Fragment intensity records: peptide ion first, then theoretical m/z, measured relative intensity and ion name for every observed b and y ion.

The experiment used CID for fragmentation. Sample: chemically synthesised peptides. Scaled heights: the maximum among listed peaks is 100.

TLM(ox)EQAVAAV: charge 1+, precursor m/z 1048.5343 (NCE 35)
491.217 2 b4
619.276 4 b5
690.313 11 b6
789.381 31 b7
860.418 47 b8
931.455 100 b9

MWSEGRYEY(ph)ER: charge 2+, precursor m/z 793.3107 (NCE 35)
304.162 3 y2
318.127 15 b2
374.166 3 b6++
405.159 6 b3
498.203 8 y6++
520.219 3 b8++
526.714 67 y7++
534.202 7 b4
547.191 56 y3
591.223 17 b5
634.751 100 y9++
641.734 5 b9++
676.234 14 y4
706.255 10 b10++
727.790 31 y10++
747.324 39 b6
839.297 58 y5
910.388 15 b7
995.398 5 y6
1039.430 65 b8
1052.420 28 y7
1181.462 5 y8
1268.494 16 y9
1282.460 9 b9
1411.502 52 b10
1454.574 1 y10

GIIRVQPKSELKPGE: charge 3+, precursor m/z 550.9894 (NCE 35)
171.113 2 b2
205.082 2 y2
284.197 2 b3
302.135 27 y3
334.216 3 b6++
336.682 1 y6++
380.198 1 y7++
382.742 2 b7++
430.230 5 y4
440.298 8 b4
444.245 2 y8++
446.790 2 b8++
490.306 14 b9++
492.772 19 y9++
539.366 13 b5
543.314 8 y5
554.827 8 b10++
606.335 2 y11++
611.369 7 b11++
667.425 100 b6
672.356 9 y6
675.417 60 b12++
684.386 5 y12++
723.943 2 b13++
740.928 10 y13++
752.454 6 b14++
759.388 52 y7
764.478 2 b7
887.483 3 y8
892.573 8 b8
984.536 5 y9
1108.647 1 b10
1221.731 2 b11

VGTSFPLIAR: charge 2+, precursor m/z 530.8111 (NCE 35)
175.119 4 y1
246.156 10 y2
258.145 4 b3
285.192 3 y5++
345.177 5 b4
359.240 14 y3
402.242 1 y7++
452.766 18 y8++
472.324 13 y4
481.277 3 y9++
492.245 24 b5
569.377 100 y5
589.298 2 b6
702.382 3 b7
716.445 31 y6
803.477 18 y7
815.466 5 b8
886.503 2 b9
904.525 6 y8
961.547 5 y9

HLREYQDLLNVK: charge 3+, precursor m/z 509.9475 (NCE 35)
147.113 4 y1
204.129 2 b3++
246.181 7 y2
251.150 13 b2
268.651 6 b4++
293.700 1 y5++
350.182 10 b5++
351.213 1 y6++
360.224 10 y3
407.251 4 b3
414.212 35 b6++
415.243 4 y7++
471.725 88 b7++
473.308 24 y4
528.267 56 b8++
536.294 4 b4
561.295 2 y9++
584.809 54 b9++
586.392 34 y5
639.346 33 y10++
641.831 100 b10++
691.365 23 b11++
695.888 58 y11++
699.357 9 b5
701.419 29 y6
827.416 3 b6
829.478 3 y7
942.443 5 b7
992.541 1 y8
1055.527 4 b8
1168.611 2 b9
1282.654 1 b10

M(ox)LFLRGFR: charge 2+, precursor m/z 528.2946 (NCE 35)
175.119 47 y1
261.127 26 b2
268.159 11 y4++
322.187 11 y2
324.701 11 y5++
367.705 5 b6++
379.209 58 y3
398.235 37 y6++
408.195 32 b3
441.239 11 b7++
454.777 37 y7++
521.279 26 b4
535.310 11 y4
648.394 21 y5
677.380 21 b5
734.402 11 b6
795.462 16 y6
881.470 100 b7
908.547 11 y7

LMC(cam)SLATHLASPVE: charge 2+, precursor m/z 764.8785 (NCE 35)
247.129 2 y2
344.182 46 y3
405.162 2 b3
427.224 1 y8++
431.214 39 y4
492.194 2 b4
502.251 4 y5
514.257 1 b9++
519.285 2 y10++
562.801 2 y11++
593.291 4 b11++
605.279 5 b5
615.335 4 y6
641.818 11 b12++
642.816 7 y12++
676.316 4 b6
691.352 25 b13++
708.336 3 y13++
752.394 3 y7
853.441 6 y8
914.422 6 b8
924.479 12 y9
1027.506 10 b9
1037.563 2 y10
1098.543 79 b10
1124.595 3 y11
1185.575 100 b11
1284.625 3 y12

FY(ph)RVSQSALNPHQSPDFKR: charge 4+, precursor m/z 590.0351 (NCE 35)
175.119 3 y1
225.645 4 y3++
274.107 1 b3++
293.156 1 y7+++
303.214 3 y2
323.641 5 b4++
331.685 3 y5++
338.842 2 y8+++
367.157 6 b5++
371.193 4 y9+++
391.105 11 b2
409.207 3 y10+++
431.186 14 b6++
439.230 3 y7++
446.902 4 y11+++
450.282 17 y3
470.581 2 y12+++
474.702 9 b7++
494.229 17 b12+++
507.759 21 y8++
510.221 14 b8++
536.915 29 b13+++
542.278 7 y14+++
547.206 13 b3
556.286 59 y9++
565.309 6 y4
565.926 13 b14+++
566.763 14 b9++
571.289 3 y15+++
604.311 4 y16+++
613.307 14 y10++
623.784 10 b10++
636.619 4 b16+++
646.275 10 b4
656.345 7 y17+++
662.362 22 y5
669.849 63 y11++
672.311 2 b11++
705.368 41 y12++
728.341 2 b18+++
733.307 8 b5
737.355 16 y18+++
740.840 17 b12++
748.884 48 y13++
749.394 100 y6
804.870 9 b13++
812.913 13 y14++
848.386 3 b14++
856.429 8 y15++
861.365 6 b6
877.453 20 y7
905.963 2 y16++
948.398 1 b7
954.425 9 b16++
1014.512 2 y8
1019.435 6 b8
1027.960 8 b17++
1111.564 3 y9
1132.519 1 b9
1246.562 1 b10

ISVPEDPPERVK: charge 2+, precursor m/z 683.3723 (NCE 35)
363.219 2 y6++
402.282 1 y3
533.780 19 y9++
583.314 3 y10++
626.830 2 y11++
641.314 38 b6
725.430 100 y6
840.457 2 y7
1066.553 8 y9

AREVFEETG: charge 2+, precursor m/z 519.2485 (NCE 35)
177.087 11 y2
228.146 1 b2
306.130 5 y3
357.188 1 b3
431.209 4 b7++
435.172 6 y4
456.257 11 b4
481.733 100 b8++
483.730 2 y8++
582.241 7 y5
603.325 13 b5
732.367 16 b6
810.352 1 y7
861.410 30 b7

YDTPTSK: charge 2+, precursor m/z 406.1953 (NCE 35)
147.113 3 y1
216.626 2 y4++
234.145 4 y2
267.150 2 y5++
279.098 65 b2
324.664 1 y6++
335.193 19 y3
380.145 20 b3
432.245 25 y4
477.198 1 b4
533.293 100 y5
578.246 1 b5
648.320 23 y6
665.278 1 b6

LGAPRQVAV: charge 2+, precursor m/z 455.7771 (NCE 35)
171.113 8 b2
189.123 10 y2
242.150 12 b3
335.206 5 y6++
339.203 22 b4
361.719 15 b7++
370.724 12 y7++
397.238 100 b8++
399.235 43 y8++
416.250 8 y4
495.304 5 b5
623.362 2 b6
669.404 20 y6
722.431 22 b7
793.468 15 b8
797.463 2 y8

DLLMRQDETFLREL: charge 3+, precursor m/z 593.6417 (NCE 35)
229.118 12 b2
261.145 4 y2
265.668 2 y4++
315.176 2 b5++
339.203 10 y5++
342.202 10 b3
379.205 2 b6++
389.727 12 y6++
417.246 18 y3
436.718 48 b7++
454.248 3 y7++
473.243 6 b4
501.240 17 b8++
511.761 19 y8++
530.330 52 y4
551.763 23 b9++
575.791 58 y9++
625.298 28 b10++
629.344 2 b5
653.841 14 y10++
677.398 37 y5
681.840 18 b11++
719.361 54 y11++
757.403 3 b6
759.890 12 b12++
775.903 100 y12++
778.446 22 y6
824.412 42 b13++
832.445 5 y13++
872.429 4 b7
907.488 4 y7
1001.472 8 b8
1102.520 5 b9

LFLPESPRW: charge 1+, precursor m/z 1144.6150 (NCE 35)
458.251 22 y3
545.283 100 y4
687.371 7 b6
771.378 30 y6
884.462 15 y7
940.525 63 b8